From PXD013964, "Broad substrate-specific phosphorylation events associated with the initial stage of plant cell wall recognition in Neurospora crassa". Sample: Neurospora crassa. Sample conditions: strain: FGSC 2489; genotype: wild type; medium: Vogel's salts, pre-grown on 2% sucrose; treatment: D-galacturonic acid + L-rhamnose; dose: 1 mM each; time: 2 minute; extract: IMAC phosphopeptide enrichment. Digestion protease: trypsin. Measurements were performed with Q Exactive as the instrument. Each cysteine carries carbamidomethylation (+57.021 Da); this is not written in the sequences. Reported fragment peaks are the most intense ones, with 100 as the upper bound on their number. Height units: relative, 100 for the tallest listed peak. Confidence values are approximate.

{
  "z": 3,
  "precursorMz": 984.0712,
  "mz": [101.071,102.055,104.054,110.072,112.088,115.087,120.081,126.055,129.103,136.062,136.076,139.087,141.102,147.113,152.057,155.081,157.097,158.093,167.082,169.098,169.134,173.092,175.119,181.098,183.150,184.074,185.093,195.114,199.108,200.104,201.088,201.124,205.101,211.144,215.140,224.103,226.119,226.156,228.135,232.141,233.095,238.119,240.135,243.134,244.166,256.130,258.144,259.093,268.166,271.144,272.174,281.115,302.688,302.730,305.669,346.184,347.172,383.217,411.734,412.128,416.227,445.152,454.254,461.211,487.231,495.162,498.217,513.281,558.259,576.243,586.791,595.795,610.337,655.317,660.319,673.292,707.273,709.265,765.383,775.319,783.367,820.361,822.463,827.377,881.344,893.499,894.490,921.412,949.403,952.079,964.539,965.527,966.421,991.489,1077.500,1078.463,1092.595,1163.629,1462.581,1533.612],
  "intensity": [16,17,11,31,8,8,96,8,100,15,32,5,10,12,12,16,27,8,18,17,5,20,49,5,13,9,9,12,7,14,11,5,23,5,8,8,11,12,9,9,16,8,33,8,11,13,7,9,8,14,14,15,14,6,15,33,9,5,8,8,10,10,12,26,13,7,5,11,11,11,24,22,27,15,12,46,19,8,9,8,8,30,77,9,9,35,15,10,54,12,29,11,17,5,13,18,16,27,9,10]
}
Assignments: [(175.119, "y1+"), (232.141, "y2+"), (346.184, "y3+"), (461.211, "y4+"), (576.243, "y5+"), (707.273, "y6+"), (487.231, "b4+"), (558.259, "b5+"), (673.292, "b6+"), (820.361, "b7+"), (949.403, "b8+"), (1077.500, "b9+"), (595.795, "b10++"), (660.319, "b11++"), (158.093, "y1-NH3+"), (1462.581, "y13-H3PO4+"), (1533.612, "y14-H3PO4+"), (586.791, "b10-H2O++"), (921.412, "a8+"), (102.055, "immonium E"), (104.054, "immonium M"), (112.088, "immonium R-NH3"), (120.081, "immonium F")]
Best hit: NRSEADFEKLEAES(ph)GEEEIMDDNGR
Assignment confidence: 99%
Other contenders: none found
Molecular formula: C115H181N34O53PS
Theoretical neutral mass: 2949.1972 Da
Matched intensity: 32%
Bond coverage: 14 of 24
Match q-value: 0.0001
Protein match: Protein YOP1 (NCU05521, V5ILG0)
Position in protein: 324-348
Organism: Neurospora crassa
Observed mass: 2949.192 Da
Order taken from the database: N1-E4, A12-I19